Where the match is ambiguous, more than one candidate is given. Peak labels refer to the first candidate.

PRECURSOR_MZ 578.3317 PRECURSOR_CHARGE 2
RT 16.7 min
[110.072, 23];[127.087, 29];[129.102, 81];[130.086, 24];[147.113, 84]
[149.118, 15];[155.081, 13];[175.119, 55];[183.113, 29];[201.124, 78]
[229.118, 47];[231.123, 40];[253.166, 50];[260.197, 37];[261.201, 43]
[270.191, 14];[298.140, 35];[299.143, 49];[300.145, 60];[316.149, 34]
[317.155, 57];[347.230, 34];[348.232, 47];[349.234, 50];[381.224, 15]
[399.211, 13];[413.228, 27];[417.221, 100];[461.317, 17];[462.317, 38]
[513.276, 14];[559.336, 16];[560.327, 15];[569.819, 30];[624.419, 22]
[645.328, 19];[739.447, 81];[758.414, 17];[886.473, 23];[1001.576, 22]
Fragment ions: y1 (175.119), y3 (417.221), y5 (645.328), y6 (758.414), y7 (886.473), b2 (270.191), b5 (624.419), b6 (739.447), y3-H2O (399.211), y8-NH3^2 (513.276), b2-NH3 (253.166), b3-NH3 (381.224), precursor-NH3^2 (569.819)
Match: IRQLLDQNR
Conf.: 0.99
Cleavages seen: 6 of 8; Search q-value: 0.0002; Precursor neutral mass: 1154.649 Da

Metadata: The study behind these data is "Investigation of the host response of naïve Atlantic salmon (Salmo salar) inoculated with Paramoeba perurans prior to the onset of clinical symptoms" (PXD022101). The sample derives from Salmo salar. Sample details: material: blood serum. Protease: trypsin. Instrument: Q Exactive; fragmentation: HCD.